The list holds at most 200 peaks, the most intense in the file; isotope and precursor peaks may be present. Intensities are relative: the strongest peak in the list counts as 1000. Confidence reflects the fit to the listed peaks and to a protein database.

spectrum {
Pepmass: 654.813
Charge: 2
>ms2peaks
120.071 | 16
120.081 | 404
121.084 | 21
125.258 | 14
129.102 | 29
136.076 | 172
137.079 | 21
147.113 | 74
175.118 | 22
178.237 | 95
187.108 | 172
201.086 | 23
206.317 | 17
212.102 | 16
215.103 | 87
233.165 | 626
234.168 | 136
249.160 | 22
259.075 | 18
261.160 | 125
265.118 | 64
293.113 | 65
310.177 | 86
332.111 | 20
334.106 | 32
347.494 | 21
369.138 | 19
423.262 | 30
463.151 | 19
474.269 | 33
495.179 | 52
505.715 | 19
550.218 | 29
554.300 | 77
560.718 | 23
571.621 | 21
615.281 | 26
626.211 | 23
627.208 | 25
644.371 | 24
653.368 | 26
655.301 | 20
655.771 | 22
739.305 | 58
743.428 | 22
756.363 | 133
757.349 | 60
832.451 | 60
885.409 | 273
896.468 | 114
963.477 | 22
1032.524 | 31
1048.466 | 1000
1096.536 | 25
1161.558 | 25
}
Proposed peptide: FIYESDMLYK (0.99)
PTMs: none
Elemental formula: C62H89N11O18S
Monoisotopic mass: 1307.6108 Da
Cleavages seen: 8 of 9
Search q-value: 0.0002
Protein's organism: Trichoplusia ni
Precursor neutral mass: 1307.611 Da
Annotation: Imm-F (120.08); Imm-F+i (121.08); y1-18 (129.10); Imm-Y (136.08); Imm-Y+i (137.08); y1 (147.11); a2 (233.17); a2+i (234.17); b2 (261.16); int. YE-28 (265.12); int. YE (293.11); y2 (310.18); int. ESD (332.11); int. SDM (334.11); y3 (423.26); int. ESDM (463.15); y4 (554.30); y6 (756.36); y7 (885.41); y8 (1048.47); y9 (1161.56)

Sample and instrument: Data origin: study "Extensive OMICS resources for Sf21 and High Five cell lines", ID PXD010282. Species in the dataset: Spodoptera frugiperda and Trichoplusia ni. Conditions of this sample: strain: High Five; material: cells; extract: tryptic peptides, high pH reversed-phase prefractionated; method: MaxQuant Andromeda peak list, HCD FTMS. Cleaved with trypsin. Peaks come from MaxQuant's processed lists, in which most multiply charged fragments are given as 1+.